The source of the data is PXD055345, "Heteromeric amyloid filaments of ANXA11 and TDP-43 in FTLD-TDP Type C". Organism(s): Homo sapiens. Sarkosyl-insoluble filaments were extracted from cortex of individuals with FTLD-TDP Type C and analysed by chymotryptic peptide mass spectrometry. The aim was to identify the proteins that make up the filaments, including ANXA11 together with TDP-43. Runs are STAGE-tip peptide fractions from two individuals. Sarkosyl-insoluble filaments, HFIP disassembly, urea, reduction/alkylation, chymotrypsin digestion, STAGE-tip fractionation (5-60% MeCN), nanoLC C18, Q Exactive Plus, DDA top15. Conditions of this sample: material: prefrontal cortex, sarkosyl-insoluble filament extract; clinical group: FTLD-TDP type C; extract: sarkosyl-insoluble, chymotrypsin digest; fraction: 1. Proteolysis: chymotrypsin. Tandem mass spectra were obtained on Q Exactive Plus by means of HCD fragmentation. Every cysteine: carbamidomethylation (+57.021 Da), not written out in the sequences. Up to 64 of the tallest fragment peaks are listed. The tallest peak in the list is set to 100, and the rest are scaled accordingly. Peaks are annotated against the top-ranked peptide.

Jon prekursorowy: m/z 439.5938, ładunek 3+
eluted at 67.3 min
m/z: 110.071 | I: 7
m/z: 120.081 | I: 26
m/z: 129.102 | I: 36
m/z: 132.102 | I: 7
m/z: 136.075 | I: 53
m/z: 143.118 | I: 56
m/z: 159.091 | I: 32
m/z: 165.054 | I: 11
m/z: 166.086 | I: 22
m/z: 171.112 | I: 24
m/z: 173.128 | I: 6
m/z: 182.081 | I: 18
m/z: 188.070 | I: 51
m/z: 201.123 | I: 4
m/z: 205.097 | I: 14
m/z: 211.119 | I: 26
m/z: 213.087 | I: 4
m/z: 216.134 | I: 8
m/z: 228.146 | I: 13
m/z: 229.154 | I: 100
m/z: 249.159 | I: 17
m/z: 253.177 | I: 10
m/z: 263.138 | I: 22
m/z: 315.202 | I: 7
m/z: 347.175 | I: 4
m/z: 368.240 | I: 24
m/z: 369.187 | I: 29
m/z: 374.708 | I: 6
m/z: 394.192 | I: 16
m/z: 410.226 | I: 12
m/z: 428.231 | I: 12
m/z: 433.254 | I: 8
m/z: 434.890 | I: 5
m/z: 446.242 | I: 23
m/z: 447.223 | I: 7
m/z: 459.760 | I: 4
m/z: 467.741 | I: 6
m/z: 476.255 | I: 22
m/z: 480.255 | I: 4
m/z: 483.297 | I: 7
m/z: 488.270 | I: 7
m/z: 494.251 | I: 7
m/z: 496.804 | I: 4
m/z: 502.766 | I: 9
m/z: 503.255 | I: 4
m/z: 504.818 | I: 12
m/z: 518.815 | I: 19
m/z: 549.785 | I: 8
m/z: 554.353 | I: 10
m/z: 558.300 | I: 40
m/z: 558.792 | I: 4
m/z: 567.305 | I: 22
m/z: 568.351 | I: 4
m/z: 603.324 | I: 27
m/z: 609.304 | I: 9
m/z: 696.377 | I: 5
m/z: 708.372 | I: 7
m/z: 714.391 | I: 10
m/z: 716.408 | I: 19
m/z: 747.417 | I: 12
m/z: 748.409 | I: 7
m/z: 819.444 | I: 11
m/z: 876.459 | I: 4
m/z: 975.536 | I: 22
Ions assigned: y1 132.10, y2 229.15, b8 748.41, b8(2+) 374.71, b9 819.44, b9(2+) 410.23, b10(2+) 459.76, b11 975.54, b11(2+) 488.27, b6-17 603.32, imm. H 110.07
Sequence: KHVSPAGAAVGIPL
ID confidence: fairly confident, 90%
Modifications: none
Elemental formula: C60H101N17O16
Monoisotopic mass: 1315.7612 Da
Precursor error: -1.3 ppm
Backbone bonds with an ion: 6 of 13
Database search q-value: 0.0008
Protein's organism: Homo sapiens
Observed mass: 1315.760 Da
Order not shown by the fragments: K1-A8
Probable co-eluting peptide: YLRPPSF [z=2] - y1 166.09, b3 433.25, y4 447.22, b6 714.39, y6 716.41